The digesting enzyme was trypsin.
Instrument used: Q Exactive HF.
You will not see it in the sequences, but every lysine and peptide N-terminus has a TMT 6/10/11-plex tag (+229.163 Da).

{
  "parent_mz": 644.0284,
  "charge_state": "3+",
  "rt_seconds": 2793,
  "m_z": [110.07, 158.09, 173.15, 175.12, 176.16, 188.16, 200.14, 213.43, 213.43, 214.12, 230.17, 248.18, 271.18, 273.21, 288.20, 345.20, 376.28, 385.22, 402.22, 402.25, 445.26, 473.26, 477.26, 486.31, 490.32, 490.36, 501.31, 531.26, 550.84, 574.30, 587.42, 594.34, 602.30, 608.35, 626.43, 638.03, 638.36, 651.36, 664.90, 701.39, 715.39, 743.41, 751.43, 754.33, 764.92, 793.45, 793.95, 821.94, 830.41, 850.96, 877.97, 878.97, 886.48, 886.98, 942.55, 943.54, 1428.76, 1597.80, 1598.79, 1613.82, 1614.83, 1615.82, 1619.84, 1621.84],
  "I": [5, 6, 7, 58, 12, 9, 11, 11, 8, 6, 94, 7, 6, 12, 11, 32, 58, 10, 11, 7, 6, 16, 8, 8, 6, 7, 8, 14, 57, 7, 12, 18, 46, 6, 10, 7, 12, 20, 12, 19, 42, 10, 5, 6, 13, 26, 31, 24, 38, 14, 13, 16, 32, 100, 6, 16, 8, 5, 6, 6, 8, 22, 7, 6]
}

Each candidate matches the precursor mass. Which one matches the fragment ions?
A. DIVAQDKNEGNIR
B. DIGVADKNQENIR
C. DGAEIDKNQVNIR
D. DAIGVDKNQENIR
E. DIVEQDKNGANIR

C. The b and y ions that match come to 7 for A, 7 for B, 19 for C, 8 for D and 8 for E.

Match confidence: 99%
Annotated peaks:
y1: 175.12
y2: 288.20
y3: 402.25
y4: 501.31
y6: 743.41
y7++: 550.84
y8++: 608.35
y9++: 664.90
y12++: 793.45
b1: 345.20
b2: 402.22
b3: 473.26
b4: 602.30
b5: 715.39
b6: 830.41
b7++: 594.34
b8++: 651.36
b10++: 764.92
b11++: 821.94
y1-NH3: 158.09
y2-NH3: 271.18
y3-NH3: 385.22
a3: 445.26
a4: 574.30
precursor-H2O+++: 638.03
precursor-NH3+++: 638.36
int. VN: 214.12
cleaved tag: 230.17
y12++ 13C: 793.95